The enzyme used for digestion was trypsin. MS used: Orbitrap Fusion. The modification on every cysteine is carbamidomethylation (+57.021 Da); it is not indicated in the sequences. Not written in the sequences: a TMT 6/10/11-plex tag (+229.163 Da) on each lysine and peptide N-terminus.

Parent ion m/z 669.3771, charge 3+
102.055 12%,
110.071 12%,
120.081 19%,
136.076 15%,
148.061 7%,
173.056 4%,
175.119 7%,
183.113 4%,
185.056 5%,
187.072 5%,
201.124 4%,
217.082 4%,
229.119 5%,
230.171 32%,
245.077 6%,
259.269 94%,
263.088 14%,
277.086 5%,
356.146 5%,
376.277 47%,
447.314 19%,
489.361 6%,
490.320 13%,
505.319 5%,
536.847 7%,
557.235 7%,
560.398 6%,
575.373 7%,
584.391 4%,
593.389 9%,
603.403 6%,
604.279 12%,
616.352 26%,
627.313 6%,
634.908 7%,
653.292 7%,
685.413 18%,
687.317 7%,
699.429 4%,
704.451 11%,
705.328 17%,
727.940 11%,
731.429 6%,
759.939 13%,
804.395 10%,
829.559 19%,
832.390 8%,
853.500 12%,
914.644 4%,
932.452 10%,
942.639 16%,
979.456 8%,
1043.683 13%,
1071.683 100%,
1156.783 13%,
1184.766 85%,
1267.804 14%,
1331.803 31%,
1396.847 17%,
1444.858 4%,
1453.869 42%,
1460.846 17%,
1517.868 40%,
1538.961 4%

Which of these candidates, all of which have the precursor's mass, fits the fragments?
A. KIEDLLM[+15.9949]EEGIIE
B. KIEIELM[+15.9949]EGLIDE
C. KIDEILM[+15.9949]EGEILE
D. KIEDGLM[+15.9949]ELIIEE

Answer: B

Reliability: 0.99
Fragment ions: 148.061 -> y1+, 263.088 -> y2+, 829.559 -> b3+, 942.639 -> b4+, 1071.683 -> b5+, 1184.766 -> b6+, 1331.803 -> b7+, 1460.846 -> b8+, 1517.868 -> b9+, 245.077 -> y2-H2O+, 1267.804 -> b7-CH4SO+, 1396.847 -> b8-CH4SO+, 1453.869 -> b9-CH4SO+, 914.644 -> a4+, 1043.683 -> a5+, 102.055 -> imm. E, 230.171 -> tag ion